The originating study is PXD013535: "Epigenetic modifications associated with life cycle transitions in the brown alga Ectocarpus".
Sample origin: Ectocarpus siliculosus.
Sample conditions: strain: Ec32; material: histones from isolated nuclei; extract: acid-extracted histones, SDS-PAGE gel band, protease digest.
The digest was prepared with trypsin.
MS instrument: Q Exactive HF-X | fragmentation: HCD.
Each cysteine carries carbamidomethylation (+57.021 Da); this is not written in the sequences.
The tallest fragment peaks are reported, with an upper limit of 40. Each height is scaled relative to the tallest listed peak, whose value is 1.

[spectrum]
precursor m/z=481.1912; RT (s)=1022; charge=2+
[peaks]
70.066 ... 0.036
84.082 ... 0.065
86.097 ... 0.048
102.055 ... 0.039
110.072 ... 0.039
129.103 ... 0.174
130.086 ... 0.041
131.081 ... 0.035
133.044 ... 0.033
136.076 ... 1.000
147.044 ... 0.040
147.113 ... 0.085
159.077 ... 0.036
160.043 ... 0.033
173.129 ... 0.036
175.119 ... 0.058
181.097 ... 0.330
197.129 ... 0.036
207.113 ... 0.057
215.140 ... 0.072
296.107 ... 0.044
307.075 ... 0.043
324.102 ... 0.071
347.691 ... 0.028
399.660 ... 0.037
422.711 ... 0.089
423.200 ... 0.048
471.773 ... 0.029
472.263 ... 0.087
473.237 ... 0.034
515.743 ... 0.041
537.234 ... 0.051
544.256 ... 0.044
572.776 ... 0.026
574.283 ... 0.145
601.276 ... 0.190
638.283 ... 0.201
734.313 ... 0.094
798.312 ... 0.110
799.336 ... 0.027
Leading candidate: YCTNM(+15.99)EK, probability 0.99
PTMs: oxidation on M5; Molecular formula: C38H60N10O15S2; Calculated mass: 960.3681 Da; Cleavages seen: 4 of 6; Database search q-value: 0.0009; Protein: Photosystem II 11 kDa protein (PSB, D8LJ72); Protein's organism: Ectocarpus siliculosus
Fragment annotation:
mz,ion
84.082,K-NH3 immonium
102.055,E immonium
129.103,y_1-H2O
130.086,y_1-NH3
133.044,C(cam) immonium
136.076,Y immonium
147.113,y_1
296.107,a_2
324.102,b_2
399.660,y_6++
473.237,y_4-CH4SO
537.234,y_4
574.283,y_5-CH4SO
638.283,y_5
734.313,y_6-CH4SO
798.312,y_6